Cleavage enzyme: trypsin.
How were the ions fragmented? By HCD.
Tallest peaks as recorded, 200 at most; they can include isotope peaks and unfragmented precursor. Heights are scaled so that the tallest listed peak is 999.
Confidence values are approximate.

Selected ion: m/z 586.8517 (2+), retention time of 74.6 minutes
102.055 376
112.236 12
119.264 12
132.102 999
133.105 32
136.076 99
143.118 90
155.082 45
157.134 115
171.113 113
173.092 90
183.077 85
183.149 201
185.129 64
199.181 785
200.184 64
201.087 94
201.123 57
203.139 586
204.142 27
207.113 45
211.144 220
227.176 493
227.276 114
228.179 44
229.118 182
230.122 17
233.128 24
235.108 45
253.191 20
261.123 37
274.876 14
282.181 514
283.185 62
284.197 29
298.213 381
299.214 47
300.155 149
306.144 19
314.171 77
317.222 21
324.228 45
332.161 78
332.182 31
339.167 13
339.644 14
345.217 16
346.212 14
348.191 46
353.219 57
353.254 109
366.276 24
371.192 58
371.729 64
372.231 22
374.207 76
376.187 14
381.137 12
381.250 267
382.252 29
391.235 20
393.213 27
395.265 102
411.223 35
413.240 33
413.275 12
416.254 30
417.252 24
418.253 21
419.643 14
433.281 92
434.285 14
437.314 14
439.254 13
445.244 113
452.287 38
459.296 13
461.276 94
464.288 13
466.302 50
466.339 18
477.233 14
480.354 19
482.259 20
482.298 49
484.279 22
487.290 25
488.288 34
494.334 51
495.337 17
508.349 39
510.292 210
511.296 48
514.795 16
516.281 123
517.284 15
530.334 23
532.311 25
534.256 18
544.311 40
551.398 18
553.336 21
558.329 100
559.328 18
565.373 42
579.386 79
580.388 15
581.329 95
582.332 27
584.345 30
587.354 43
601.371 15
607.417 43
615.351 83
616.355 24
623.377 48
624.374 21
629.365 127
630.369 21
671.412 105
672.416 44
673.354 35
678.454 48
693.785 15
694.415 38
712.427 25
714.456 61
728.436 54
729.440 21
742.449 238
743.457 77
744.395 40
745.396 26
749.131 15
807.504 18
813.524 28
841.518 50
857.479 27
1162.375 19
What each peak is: 132.10 (y1 +L), 203.14 (y2 +A), 332.18 (y3 +E), 712.43 (y7), 227.18 (b2 +LI), 298.21 (b3 +A), 461.28 (b4 +Y), 558.33 (b5 +P), 671.41 (b6 +I), 742.45 (b7 +A), 841.52 (b8 +V), 185.13 (y2-H2O), 314.17 (y3-H2O), 413.24 (y4-H2O), 484.28 (y5-H2O), 694.42 (y7-H2O), 857.48 (y8-H2O), 199.18 (a2), 433.28 (a4), 530.33 (a5), 714.46 (a7), 813.52 (a8), 143.12 (internal AV-CO), 171.11 (internal AV), 173.09 (internal EA-CO), 183.08 (internal EA-H2O), 183.15 (internal PI-CO), 201.09 (internal EA), 201.12 (internal VE-CO), 207.11 (internal AY-CO), 211.14 (internal PI), 229.12 (internal VE), 233.13 (internal YP-CO), 235.11 (internal AY), 261.12 (internal YP), 282.18 (internal PIA), 284.20 (internal IAV), 300.16 (internal AVE), 332.16 (internal AYP), 348.19 (internal IAY), 371.19 (internal AVEA), 374.21 (internal YPI), 381.25 (internal PIAV), 445.24 (internal IAYP), 510.29 (internal PIAVE), 581.33 (internal PIAVEA), 102.06 (imm(E)), 136.08 (imm(Y)), 133.11 (y1 iso1), 200.18 (a2 iso1), 204.14 (y2 iso1), 228.18 (b2 iso1), 230.12 (internal VE iso1), 283.19 (internal PIA iso1), 299.21 (b3 iso1), 382.25 (internal PIAV iso1), 434.29 (a4 iso1), 511.30 (internal PIAVE iso1), 559.33 (b5 iso1), 582.33 (internal PIAVEA iso1), 672.42 (b6 iso1), 743.46 (b7 iso1)
Putative peptide: LIAYPIAVEAL
Match confidence: near certain
Modifications: none
Chemical formula: C57H93N11O15
Precursor mass error: +3.1 ppm
Matched intensity: 76%
Backbone bonds with an ion: 9 of 10
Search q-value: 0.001
Order taken from the database: none